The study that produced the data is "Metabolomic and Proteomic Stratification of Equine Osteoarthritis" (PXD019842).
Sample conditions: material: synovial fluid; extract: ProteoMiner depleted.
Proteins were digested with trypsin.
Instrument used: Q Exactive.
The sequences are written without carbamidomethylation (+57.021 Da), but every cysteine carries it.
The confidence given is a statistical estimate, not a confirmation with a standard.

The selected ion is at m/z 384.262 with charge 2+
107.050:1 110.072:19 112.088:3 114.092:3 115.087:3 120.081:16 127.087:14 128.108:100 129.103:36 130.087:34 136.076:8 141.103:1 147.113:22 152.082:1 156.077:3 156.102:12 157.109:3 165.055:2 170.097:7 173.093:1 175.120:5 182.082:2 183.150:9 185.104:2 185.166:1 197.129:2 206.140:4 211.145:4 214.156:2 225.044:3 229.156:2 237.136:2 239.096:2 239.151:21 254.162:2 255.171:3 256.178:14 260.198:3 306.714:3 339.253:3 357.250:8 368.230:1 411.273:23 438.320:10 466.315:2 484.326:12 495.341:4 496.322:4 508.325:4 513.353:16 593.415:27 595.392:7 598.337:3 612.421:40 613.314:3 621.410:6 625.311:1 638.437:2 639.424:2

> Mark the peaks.
129.10 -> y1-18, 130.09 -> y1-17, 147.11 -> y1, 206.14 -> b4(2+), 260.20 -> y2, 357.25 -> y3, 411.27 -> b4, 508.33 -> b5, 593.42 -> a6, 621.41 -> b6, 639.42 -> y6

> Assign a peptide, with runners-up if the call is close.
{"KPKGPIK": "strong, 85%"}

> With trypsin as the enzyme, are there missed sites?
Missed cleavages: 1; C-terminal to K3.